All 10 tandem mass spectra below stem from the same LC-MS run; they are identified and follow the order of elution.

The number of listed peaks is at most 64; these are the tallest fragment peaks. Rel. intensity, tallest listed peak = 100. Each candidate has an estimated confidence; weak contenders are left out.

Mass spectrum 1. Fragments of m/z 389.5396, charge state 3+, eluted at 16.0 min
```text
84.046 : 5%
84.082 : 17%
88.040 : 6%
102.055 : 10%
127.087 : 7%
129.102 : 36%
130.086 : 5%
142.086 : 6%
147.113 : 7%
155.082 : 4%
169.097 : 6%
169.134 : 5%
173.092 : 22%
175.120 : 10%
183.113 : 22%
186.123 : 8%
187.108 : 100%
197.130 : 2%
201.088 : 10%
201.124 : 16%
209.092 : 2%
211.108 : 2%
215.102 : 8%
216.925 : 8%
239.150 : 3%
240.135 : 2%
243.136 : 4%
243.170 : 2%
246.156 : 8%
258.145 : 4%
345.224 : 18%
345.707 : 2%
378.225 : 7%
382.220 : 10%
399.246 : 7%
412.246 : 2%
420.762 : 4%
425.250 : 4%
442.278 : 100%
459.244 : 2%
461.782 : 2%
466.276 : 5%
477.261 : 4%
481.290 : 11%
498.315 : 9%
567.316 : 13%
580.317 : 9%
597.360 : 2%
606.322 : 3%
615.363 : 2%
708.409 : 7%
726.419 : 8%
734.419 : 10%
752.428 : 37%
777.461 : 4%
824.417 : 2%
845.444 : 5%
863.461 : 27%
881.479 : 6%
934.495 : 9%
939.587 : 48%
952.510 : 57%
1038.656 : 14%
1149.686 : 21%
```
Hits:
- DVAEGKYKEK | secure, 98%
Protein: Glycogen debranching enzyme (AGL, P35573)
Residues: 260-269
Protein's organism: Homo sapiens
Peak labels: 187.11 [a2], 952.51 [y8], 752.43 [y6], 129.10 [y1-H2O], 863.46 [y7-H2O], 84.08 [Imm-K-NH3], 567.32 [y4], 102.06 [Imm-E], 734.42 [y6-H2O], 934.50 [y8-H2O], 215.10 [b2], 147.11 [y1], 881.48 [y7], 88.04 [a1], 130.09 [y1-NH3], 84.05 [Imm-E-H2O], 258.15 [a3]

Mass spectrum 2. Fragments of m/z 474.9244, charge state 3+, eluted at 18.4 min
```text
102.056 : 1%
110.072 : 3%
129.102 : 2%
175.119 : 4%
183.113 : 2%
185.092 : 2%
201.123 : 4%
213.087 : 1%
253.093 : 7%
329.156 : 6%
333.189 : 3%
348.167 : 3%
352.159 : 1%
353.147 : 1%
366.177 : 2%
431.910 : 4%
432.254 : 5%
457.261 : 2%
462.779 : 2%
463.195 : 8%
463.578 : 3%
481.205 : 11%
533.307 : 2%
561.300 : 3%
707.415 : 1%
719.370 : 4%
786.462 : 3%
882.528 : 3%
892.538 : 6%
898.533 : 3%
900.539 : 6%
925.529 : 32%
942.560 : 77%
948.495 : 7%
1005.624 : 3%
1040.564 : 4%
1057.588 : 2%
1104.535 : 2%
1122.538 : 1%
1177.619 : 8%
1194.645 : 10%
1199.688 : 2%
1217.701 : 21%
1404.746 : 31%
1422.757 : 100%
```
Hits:
- EVHDPRRASVTR | probable, 90%
Protein: FERM domain-containing protein 4A (FRMD4A, Q9P2Q2)
Residues: 273-284
Protein's organism: Homo sapiens
Peak labels: 1422.76 [p], 942.56 [y8], 925.53 [y8-NH3], 481.21 [b4], 1194.65 [y10], 463.20 [b4-H2O], 1177.62 [y10-NH3], 253.09 [internal HD], 201.12 [a2], 175.12 [y1], 431.91 [y11^3], 1040.56 [y9-NH3], 110.07 [Imm-H], 348.17 [b3-H2O], 366.18 [b3], 462.78 [y8-H2O^2], 185.09 [internal DP-CO], 1057.59 [y9], 533.31 [y5], 213.09 [internal DP], 102.06 [a1], 352.16 [internal VHD]

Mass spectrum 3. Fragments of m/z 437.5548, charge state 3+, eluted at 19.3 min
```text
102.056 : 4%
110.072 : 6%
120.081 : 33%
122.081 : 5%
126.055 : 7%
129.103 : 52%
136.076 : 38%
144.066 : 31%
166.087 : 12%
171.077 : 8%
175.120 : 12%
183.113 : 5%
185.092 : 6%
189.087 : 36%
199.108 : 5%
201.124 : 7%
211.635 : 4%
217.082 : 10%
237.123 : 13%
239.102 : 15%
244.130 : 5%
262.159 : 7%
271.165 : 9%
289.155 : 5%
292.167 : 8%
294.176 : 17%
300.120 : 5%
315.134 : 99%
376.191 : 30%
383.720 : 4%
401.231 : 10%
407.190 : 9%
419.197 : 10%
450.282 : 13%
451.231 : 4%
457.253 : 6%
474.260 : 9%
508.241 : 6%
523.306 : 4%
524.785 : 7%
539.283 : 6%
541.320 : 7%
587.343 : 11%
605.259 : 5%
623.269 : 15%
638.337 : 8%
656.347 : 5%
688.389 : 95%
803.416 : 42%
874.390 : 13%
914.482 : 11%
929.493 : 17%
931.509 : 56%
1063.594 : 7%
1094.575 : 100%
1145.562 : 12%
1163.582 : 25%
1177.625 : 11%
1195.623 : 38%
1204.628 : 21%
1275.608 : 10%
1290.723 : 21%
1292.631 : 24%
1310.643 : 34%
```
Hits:
- DTYKDTHRKF | secure, 99%
Protein: Intraflagellar transport protein 88 homolog (IFT88, Q13099)
Residues: 675-684
Protein's organism: Homo sapiens
Peak labels: 1094.58 [y8], 688.39 [y5], 931.51 [y7], 803.42 [y6], 1195.62 [y9], 136.08 [Imm-Y], 189.09 [a2], 1310.64 [p], 120.08 [Imm-F], 623.27 [b5], 450.28 [y3], 1145.56 [b9], 166.09 [y1], 587.34 [y4], 914.48 [y7-NH3], 217.08 [b2], 407.19 [internal YKD], 292.17 [internal YK], 110.07 [Imm-H], 539.28 [y8-NH3^2], 457.25 [y7-H2O^2], 508.24 [b4], 605.26 [b5-H2O], 244.13 [internal KD], 523.31 [internal THRK]

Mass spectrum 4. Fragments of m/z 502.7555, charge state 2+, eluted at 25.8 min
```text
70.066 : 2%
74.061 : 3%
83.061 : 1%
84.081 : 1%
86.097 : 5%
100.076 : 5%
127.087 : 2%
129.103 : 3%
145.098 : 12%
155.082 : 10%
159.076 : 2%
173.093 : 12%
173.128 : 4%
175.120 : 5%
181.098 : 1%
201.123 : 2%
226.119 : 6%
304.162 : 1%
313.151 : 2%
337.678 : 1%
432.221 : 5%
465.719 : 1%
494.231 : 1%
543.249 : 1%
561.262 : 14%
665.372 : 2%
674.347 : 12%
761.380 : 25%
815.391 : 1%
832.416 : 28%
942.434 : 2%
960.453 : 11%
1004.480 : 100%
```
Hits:
- ATASLEQER | secure, 99%
Protein: Wolframin (WFS1, O76024)
Residues: 29-37
Protein's organism: Homo sapiens
Peak labels: 832.42 [y7], 761.38 [y6], 561.26 [y4], 145.10 [a2], 674.35 [y5], 173.09 [b2], 155.08 [b2-H2O], 226.12 [b3-H2O], 175.12 [y1], 86.10 [Imm-L/I], 432.22 [y3], 173.13 [internal SL-CO], 74.06 [Imm-T], 159.08 [internal AS], 313.15 [b4-H2O], 201.12 [internal SL], 304.16 [y2], 543.25 [y4-H2O], 337.68 [y5^2], 815.39 [y7-NH3]

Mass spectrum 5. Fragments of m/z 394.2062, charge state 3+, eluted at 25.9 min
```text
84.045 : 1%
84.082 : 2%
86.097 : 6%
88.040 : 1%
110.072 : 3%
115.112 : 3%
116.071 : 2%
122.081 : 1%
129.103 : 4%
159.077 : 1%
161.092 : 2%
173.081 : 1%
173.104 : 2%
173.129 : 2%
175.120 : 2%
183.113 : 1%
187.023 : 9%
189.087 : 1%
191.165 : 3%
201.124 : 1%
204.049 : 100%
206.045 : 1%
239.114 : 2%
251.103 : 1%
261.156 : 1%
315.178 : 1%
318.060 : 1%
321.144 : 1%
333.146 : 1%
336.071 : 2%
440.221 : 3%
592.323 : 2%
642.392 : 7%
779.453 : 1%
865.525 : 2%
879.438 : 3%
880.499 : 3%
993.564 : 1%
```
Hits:
- TSISAEGKTMR | probable, 90%
Protein: Nucleoporin NDC1 (NDC1, Q9BTX1)
Residues: 503-513
Protein's organism: Homo sapiens
Peak labels: 86.10 [Imm-L/I], 440.22 [y8^2], 879.44 [y8], 592.32 [y5], 175.12 [y1], 84.08 [Imm-K-NH3], 161.09 [a2], 84.05 [Imm-E-H2O], 189.09 [b2]

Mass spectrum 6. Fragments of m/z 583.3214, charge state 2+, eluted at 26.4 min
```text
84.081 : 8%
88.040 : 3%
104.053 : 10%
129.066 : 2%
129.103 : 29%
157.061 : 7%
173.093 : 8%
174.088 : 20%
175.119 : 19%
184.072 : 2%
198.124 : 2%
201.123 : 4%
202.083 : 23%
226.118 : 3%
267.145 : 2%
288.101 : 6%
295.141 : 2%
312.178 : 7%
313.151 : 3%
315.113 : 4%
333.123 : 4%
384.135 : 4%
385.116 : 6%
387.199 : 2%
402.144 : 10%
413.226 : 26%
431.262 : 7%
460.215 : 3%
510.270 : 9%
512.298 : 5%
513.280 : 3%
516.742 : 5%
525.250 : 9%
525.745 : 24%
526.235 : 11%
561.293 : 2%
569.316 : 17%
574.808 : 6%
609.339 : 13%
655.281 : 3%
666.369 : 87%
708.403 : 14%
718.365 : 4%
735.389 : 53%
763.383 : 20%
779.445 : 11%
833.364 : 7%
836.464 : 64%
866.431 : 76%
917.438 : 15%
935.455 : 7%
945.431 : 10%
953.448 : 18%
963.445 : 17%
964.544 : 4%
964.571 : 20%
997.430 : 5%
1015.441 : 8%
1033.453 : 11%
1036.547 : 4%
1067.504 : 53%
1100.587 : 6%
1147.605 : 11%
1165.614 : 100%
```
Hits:
- NSKGAVVATYR | secure, 99%
Protein: Deaminated glutathione amidase (NIT1, Q86X76)
Residues: 150-160
Protein's organism: Homo sapiens
Peak labels: 836.46 [y8], 202.08 [b2], 174.09 [a2], 175.12 [y1], 708.40 [y6], 609.34 [y5], 779.45 [y7], 510.27 [y4], 84.08 [Imm-K-NH3], 574.81 [p-NH3^2], 964.54 [y9], 313.15 [b3-NH3], 387.20 [b4], 184.07 [b2-H2O]

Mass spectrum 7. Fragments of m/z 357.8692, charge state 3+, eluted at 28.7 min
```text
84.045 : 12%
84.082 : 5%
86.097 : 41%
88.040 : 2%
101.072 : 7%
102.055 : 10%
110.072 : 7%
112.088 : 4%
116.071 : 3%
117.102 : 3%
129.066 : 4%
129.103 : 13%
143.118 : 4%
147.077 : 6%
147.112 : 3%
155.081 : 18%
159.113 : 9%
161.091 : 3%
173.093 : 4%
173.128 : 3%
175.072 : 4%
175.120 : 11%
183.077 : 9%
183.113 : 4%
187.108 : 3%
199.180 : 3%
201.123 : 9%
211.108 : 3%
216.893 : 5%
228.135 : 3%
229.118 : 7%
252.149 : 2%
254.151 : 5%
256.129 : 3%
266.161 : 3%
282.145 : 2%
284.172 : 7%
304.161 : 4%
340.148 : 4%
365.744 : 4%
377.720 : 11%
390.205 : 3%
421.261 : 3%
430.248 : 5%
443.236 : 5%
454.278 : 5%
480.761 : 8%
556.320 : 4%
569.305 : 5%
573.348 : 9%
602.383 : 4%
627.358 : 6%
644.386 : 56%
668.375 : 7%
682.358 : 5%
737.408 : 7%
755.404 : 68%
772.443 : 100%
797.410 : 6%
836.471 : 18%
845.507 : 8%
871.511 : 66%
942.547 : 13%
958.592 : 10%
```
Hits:
- EAVQALRER | secure, 99%
Protein: tRNA-splicing endonuclease subunit Sen34 (TSEN34, Q9BSV6)
Residues: 17-25
Protein's organism: Homo sapiens
Peak labels: 772.44 [y6], 871.51 [y7], 644.39 [y5], 86.10 [Imm-L/I], 942.55 [y8], 84.05 [Imm-E-H2O], 175.12 [y1], 377.72 [y6-H2O^2], 102.06 [a1], 573.35 [y4], 183.08 [b2-H2O], 101.07 [Imm-Q], 627.36 [y5-NH3], 443.24 [y3-NH3], 112.09 [Imm-R-NH3], 556.32 [y4-NH3], 173.09 [a2], 304.16 [y2], 228.14 [internal VQ], 282.15 [b3-H2O]

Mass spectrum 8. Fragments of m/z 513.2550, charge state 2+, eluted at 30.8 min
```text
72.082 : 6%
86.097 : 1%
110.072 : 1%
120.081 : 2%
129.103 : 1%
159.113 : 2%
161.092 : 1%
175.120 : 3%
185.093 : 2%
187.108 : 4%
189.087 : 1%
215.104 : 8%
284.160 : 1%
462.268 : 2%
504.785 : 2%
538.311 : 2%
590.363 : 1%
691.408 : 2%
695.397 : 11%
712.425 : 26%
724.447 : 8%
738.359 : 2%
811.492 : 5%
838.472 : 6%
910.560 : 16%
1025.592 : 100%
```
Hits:
- STVNSSAGFR | probable, 90%
Protein: Girdin (CCDC88A, Q3V6T2)
Residues: 1540-1549
Protein's organism: Homo sapiens
Peak labels: 72.08 [Imm-V], 175.12 [y1], 738.36 [y7], 120.08 [Imm-F], 189.09 [b2], 161.09 [a2]

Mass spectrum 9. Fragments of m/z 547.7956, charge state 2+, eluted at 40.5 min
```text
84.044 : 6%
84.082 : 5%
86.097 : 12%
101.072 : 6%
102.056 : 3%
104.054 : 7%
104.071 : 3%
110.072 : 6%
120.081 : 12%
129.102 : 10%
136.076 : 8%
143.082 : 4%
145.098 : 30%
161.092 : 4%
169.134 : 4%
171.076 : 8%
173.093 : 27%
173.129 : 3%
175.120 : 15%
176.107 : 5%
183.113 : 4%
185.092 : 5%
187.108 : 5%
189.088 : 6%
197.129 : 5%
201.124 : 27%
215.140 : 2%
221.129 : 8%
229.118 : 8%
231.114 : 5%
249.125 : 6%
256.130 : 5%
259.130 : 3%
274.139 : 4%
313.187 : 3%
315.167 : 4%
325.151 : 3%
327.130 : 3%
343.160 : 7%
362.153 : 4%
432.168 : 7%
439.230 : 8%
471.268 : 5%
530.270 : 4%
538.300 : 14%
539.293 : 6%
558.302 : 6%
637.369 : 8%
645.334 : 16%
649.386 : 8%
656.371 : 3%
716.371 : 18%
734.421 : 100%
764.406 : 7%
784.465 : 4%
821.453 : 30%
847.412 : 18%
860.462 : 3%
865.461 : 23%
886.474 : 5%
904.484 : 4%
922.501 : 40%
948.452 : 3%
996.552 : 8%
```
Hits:
- TATSPVVYTR | secure, 99%
Protein: Nuclear pore complex protein Nup153 (NUP153, P49790)
Residues: 630-639
Protein's organism: Homo sapiens
Peak labels: 734.42 [y6], 922.50 [y8], 821.45 [y7], 145.10 [a2], 173.09 [b2], 175.12 [y1], 538.30 [y4], 136.08 [Imm-Y], 171.08 [internal TS-H2O], 439.23 [y3], 637.37 [y5], 343.16 [b4-H2O], 189.09 [internal TS], 197.13 [internal PV], 185.09 [internal SP], 256.13 [b3-H2O], 169.13 [internal PV-CO], 161.09 [internal TS-CO], 904.48 [y8-H2O], 274.14 [b3]
Apparently also in the isolation window: FTMASSPAQR [z=2] - 249.13 [b2], 471.27 [y4], 558.30 [y5], 645.33 [y6], 716.37 [y7], 847.41 [y8]

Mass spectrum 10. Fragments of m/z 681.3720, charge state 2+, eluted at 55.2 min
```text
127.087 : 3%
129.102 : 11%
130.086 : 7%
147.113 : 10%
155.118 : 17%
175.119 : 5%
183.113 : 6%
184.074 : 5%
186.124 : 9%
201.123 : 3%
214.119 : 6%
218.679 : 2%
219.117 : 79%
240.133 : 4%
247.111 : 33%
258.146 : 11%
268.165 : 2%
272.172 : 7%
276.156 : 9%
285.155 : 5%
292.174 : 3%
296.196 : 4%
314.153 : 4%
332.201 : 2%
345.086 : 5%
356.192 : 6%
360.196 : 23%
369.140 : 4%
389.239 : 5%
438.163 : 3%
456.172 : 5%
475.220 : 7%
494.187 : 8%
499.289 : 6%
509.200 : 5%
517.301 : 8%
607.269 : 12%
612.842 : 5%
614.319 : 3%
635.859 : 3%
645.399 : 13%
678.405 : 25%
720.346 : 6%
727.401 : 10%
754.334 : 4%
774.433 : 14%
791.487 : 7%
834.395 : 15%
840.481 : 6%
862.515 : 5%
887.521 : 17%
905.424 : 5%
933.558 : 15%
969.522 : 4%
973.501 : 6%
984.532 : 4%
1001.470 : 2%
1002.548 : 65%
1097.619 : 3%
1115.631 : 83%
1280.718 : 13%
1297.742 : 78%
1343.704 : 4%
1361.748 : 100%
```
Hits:
- M(ox)VIDLEKQIEK | secure, 99%
Protein: Pre-mRNA-splicing factor SYF2 (SYF2, O95926)
Residues: 182-192
Protein's organism: Homo sapiens
Peak labels: 1115.63 [y9], 219.12 [a2], 1002.55 [y8], 247.11 [b2], 360.20 [b3], 887.52 [y7], 774.43 [y6], 645.40 [y5], 258.15 [y2-H2O], 129.10 [y1-H2O], 147.11 [y1], 276.16 [y2], 517.30 [y4], 475.22 [b4], 130.09 [y1-NH3], 499.29 [y4-H2O], 183.11 [b2-CH4SO], 973.50 [b8], 389.24 [y3], 984.53 [y8-H2O], 296.20 [b3-CH4SO], 1097.62 [y9-H2O], 332.20 [a3]

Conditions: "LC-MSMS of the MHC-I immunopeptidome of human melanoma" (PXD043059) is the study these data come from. This sample is of Homo sapiens origin. Experimental condition: extract: MHC class I immunoprecipitated peptides. No enzymatic digestion preceded the measurement of these peptides. Instrument for these spectra: orbitrap.